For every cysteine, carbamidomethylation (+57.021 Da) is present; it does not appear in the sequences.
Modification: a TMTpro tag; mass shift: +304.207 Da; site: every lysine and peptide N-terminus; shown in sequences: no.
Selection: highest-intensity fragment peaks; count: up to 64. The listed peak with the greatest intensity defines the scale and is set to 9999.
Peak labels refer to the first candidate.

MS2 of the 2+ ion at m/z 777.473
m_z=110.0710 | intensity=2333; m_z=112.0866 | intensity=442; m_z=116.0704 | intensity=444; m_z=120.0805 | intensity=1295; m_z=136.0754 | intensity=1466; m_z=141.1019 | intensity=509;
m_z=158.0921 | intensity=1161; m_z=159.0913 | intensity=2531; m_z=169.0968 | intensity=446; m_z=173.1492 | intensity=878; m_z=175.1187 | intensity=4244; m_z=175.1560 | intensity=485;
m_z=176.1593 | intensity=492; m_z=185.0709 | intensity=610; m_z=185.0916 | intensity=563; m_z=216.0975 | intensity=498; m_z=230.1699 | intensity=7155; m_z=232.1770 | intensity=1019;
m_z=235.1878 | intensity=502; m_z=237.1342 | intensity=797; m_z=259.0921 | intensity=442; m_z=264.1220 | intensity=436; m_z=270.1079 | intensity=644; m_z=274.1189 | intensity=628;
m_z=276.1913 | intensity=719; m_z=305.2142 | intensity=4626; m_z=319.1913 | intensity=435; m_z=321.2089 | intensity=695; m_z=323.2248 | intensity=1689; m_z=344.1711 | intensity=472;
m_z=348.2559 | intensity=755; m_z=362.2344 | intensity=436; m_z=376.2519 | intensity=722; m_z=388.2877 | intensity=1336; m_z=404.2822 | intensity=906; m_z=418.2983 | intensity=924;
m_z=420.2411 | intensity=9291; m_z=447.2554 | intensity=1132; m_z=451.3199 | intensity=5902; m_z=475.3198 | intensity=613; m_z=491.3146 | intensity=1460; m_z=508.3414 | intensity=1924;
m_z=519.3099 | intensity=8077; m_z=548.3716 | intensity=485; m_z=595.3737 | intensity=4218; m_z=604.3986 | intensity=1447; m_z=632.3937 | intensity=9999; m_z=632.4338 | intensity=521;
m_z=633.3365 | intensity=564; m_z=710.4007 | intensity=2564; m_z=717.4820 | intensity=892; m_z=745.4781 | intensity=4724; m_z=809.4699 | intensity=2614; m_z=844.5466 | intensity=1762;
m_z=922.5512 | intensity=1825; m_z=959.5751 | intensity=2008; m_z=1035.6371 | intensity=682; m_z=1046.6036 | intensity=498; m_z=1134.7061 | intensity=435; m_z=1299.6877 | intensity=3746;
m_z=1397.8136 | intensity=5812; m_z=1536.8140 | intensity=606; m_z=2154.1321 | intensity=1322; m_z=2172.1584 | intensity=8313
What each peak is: b3 (632.3937), b1 (420.2411), b2 (519.3099), y1 (451.3199), b4 (745.4781), intact tag (305.2142), y3 (595.3737), y5 (809.4699), y4 (710.4007), b6 (959.5751), y2 (508.3414), y6 (922.5512), b5 (844.5466), a2 (491.3146), a3 (604.3986), a4 (717.4820), y7 (1035.6371), b7 (1046.6036), y8 (1134.7061)
Proposed peptide: DVIIVDSGK
Estimated confidence: high
Other possibilities: -
Elemental formula: C57[13C]14H122N12[15N]4O21; Calculated mass: 1552.9322 Da; Share of listed intensity explained: 51%; Backbone bonds with an ion: 8 of 8; Protein: Peptidyl-prolyl cis-trans isomerase B (Ppib, P24369); Position in protein: 196-204; Protein's organism: Mus musculus

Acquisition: In terms of species, the sample is from Mus musculus. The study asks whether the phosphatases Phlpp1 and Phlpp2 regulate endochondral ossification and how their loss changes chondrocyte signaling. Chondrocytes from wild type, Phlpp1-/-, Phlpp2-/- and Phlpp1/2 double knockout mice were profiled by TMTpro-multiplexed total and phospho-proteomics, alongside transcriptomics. The sample: material: chondrocytes; extract: total protein (unenriched); fraction: 06. enzyme=trypsin. The experiment used Orbitrap Fusion Lumos as its mass spectrometer.